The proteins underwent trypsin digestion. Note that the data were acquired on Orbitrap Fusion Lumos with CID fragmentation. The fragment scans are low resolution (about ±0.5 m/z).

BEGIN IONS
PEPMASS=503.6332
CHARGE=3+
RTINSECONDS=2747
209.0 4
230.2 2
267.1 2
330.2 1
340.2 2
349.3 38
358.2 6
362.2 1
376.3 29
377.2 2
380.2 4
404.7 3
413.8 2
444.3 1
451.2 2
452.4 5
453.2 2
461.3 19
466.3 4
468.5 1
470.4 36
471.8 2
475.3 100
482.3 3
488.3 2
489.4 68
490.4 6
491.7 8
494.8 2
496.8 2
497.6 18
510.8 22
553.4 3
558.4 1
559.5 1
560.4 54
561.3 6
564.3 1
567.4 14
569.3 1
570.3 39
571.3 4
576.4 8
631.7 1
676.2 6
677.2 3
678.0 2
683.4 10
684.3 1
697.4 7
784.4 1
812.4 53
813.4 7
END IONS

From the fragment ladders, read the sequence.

With a charge of 3+, the precursor at m/z 503.6332 amounts to 1507.878 Da as a neutral molecule.

y-ion ladder, read starting at the C-terminus, from H2O plus a proton (19.018):
y1 376.3: +357.3 = K(+229.16)
y2 489.4: +113.1 = L/I
y3 560.4: +71.0 = A
y4 697.4: +137.0 = H
Last y -> MH+ (whole peptide): 811.5 = a gap (residues unknown)

Start at 1.007 (a proton) and follow the b series from the N-terminus:
b1 358.2: +357.2 = Q with the terminal +229.16
b3 570.3: +212.1 = a mass that would fit D + P, or L/I + V
b4 683.4: +113.1 = L/I
b5 812.4: +129.0 = E

Putting the steps together: (tmt)-Q<212.1>LEHALK(tmt). This is not a full sequence. L is written for L/I.

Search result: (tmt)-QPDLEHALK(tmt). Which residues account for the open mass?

PD weighs 212.080, for the gap of 212.1.
The whole peptide comes to 1507.876 Da, against 1507.878 measured.

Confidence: secure, 99%
Annotation: 349.3 y4 2+, 358.2 b1, 376.3 y1, 377.2 y1 isotope, 404.7 y5-H2O 2+, 413.8 y5 2+, 461.3 y6-H2O 2+, 466.3 b6-H2O 2+, 470.4 y6 2+, 475.3 b6 2+, 489.4 y2, 490.4 y2 isotope, 497.6 p-H2O 3+, 510.8 b7 2+, 560.4 y3, 561.3 y3 isotope, 567.4 b8 2+ or y8-H2O 2+, 570.3 b3, 571.3 b3 isotope, 576.4 y8 2+, 683.4 b4, 684.3 b4 isotope, 697.4 y4, 812.4 b5, 813.4 b5 isotope